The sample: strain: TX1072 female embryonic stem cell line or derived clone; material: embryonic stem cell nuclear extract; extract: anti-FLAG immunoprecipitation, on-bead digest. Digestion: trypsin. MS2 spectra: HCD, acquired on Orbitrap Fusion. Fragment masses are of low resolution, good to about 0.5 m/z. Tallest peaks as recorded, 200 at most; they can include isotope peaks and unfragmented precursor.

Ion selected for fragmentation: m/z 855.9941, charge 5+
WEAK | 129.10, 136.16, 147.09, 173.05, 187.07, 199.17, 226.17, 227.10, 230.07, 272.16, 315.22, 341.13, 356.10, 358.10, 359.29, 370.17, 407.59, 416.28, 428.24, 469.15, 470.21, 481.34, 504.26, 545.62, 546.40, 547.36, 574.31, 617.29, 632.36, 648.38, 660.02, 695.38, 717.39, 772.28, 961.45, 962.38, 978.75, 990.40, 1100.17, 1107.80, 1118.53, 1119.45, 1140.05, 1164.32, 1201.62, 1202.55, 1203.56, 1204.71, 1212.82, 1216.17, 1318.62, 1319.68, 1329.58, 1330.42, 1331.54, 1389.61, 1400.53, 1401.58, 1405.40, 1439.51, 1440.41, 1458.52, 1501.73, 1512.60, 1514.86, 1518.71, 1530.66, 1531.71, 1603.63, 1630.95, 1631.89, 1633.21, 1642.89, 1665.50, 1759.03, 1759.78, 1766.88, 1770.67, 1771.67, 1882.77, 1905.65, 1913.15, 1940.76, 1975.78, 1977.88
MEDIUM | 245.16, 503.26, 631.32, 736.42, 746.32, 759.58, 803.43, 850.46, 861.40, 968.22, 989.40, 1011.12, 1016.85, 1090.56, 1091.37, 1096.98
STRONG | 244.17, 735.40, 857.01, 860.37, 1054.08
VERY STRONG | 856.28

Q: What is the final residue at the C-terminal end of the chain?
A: Lysine, symbol K.

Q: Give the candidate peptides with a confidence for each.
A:
1. VRQYTSPEEIDAQLQAEKQKANEEDEQEEGGDGASGDPK (prob. 99%)

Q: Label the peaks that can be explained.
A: 136.16 is Imm-Y | 147.09 is y(1) | 226.17 is y(2)-H2O | 227.10 is y(2)-NH3 | 244.17 is y(2) | 341.13 is y(3)-H2O | 359.29 is y(3) | 416.28 is y(4) | 481.34 is b(8) 2+ | 503.26 is y(5) | 504.26 is y(5) M+1 | 545.62 is b(9) 2+ | 574.31 is y(6) | 631.32 is y(7) | 632.36 is y(7) M+1 | 648.38 is b(5) | 660.02 is b(11) 2+ | 695.38 is b(12) 2+ | 717.39 is b(6)-H2O | 735.40 is b(6) | 736.42 is b(6) M+1 | 746.32 is y(8) | 759.58 is b(13) 2+ | 803.43 is y(9) | 860.37 is y(10) | 861.40 is y(10) M+1 | 961.45 is b(8) | 968.22 is b(25) 3+ | 989.40 is y(11) | 990.40 is y(11) M+1 | 1011.12 is b(26) 3+ | 1090.56 is b(9) | 1096.98 is b(28) 3+ | 1118.53 is y(12) | 1119.45 is y(12) M+1 | 1203.56 is b(10) | 1318.62 is b(11) | 1319.68 is b(11) M+1 | 1329.58 is b(23) 2+ | 1389.61 is b(12)

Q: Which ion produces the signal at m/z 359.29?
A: The peak at m/z 359.29 is assigned to y(3), which represents the last 3 residues (DPK), charge 1+.

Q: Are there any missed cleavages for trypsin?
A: Uncut after R2, K18 and K20; total 3.

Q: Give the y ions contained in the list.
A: y1, y2, y3, y4, y5, y6, y7, y8, y9, y10, y11 and y12.

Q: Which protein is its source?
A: 28 kDa heat- and acid-stable phosphoprotein (Pdap1, Q3UHX2), residues 14 to 52.